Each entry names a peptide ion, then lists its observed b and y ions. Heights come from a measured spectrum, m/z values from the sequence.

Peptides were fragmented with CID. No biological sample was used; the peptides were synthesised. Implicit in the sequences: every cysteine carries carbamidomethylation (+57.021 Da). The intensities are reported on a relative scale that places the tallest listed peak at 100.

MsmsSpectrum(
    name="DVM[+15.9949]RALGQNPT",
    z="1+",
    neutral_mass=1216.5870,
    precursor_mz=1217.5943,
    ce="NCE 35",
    peakList={516.241: (1, "y5"), 518.239: (4, "b4"), 629.325: (4, "y6"), 700.362: (2, "y7"), 702.360: (5, "b6"), 856.464: (12, "y8"), 887.440: (10, "b8"), 1001.483: (28, "b9"), 1003.499: (7, "y9"), 1098.536: (8, "b10"), 1102.567: (100, "y10")}
)

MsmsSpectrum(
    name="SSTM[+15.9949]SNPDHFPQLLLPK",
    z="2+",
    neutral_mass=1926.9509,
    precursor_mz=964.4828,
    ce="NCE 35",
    peakList={276.119: (1, "b3"), 357.250: (16, "y3"), 423.154: (2, "b4"), 470.334: (9, "y4"), 487.188: (1, "b9++"), 510.186: (4, "b5"), 560.722: (5, "b10++"), 583.418: (6, "y5"), 604.345: (2, "y10++"), 609.248: (2, "b11++"), 624.229: (9, "b6"), 652.872: (3, "y11++"), 673.278: (18, "b12++"), 709.893: (2, "y12++"), 711.476: (6, "y6"), 721.282: (14, "b7"), 729.820: (29, "b13++"), 753.409: (9, "y13++"), 786.362: (60, "b14++"), 808.529: (48, "y7"), 826.927: (14, "y14++"), 836.309: (12, "b8"), 842.904: (25, "b15++"), 891.430: (5, "b16++"), 955.598: (72, "y8"), 973.368: (7, "b9"), 1092.656: (31, "y9"), 1120.436: (36, "b10"), 1207.683: (6, "y10"), 1217.489: (2, "b11"), 1304.736: (68, "y11"), 1345.548: (6, "b12"), 1418.779: (5, "y12"), 1458.632: (9, "b13"), 1505.811: (4, "y13"), 1571.716: (32, "b14"), 1652.846: (2, "y14"), 1684.800: (100, "b15"), 1753.894: (1, "y15"), 1781.853: (1, "b16")}
)

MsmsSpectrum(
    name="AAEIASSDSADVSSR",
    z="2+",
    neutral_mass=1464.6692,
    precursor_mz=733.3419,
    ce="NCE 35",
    peakList={262.151: (6, "y2"), 272.124: (9, "b3"), 349.183: (49, "y3"), 361.177: (1, "y7++"), 385.208: (17, "b4"), 448.251: (16, "y4"), 456.245: (29, "b5"), 462.207: (1, "y9++"), 505.723: (1, "y10++"), 541.241: (5, "y11++"), 543.277: (16, "b6"), 563.278: (31, "y5"), 597.784: (7, "y12++"), 630.309: (8, "b7"), 634.315: (17, "y6"), 662.305: (12, "y13++"), 697.823: (5, "y14++"), 721.348: (25, "y7"), 745.336: (6, "b8"), 832.368: (9, "b9"), 836.374: (43, "y8"), 903.405: (14, "b10"), 923.406: (45, "y9"), 1010.439: (100, "y10"), 1018.432: (17, "b11"), 1081.476: (62, "y11"), 1117.501: (54, "b12"), 1194.560: (10, "y12"), 1204.533: (11, "b13"), 1291.565: (2, "b14"), 1323.602: (1, "y13")}
)